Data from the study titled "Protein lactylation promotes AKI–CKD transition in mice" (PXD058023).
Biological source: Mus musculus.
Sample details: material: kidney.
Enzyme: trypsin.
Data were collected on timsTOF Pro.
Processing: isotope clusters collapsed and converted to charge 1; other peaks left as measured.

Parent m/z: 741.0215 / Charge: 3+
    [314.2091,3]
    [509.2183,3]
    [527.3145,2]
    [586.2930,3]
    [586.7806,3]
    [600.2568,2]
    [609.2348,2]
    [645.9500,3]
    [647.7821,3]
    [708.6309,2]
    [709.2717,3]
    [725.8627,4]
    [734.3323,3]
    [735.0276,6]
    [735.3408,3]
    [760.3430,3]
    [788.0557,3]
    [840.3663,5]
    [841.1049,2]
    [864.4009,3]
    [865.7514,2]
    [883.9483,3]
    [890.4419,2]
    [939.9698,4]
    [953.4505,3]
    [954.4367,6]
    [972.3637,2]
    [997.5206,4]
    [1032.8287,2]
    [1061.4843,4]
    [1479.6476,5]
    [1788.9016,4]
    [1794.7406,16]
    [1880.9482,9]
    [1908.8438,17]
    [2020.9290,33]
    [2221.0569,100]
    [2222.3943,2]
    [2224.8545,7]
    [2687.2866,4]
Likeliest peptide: unidentified
Measured neutral mass: 2220.043 Da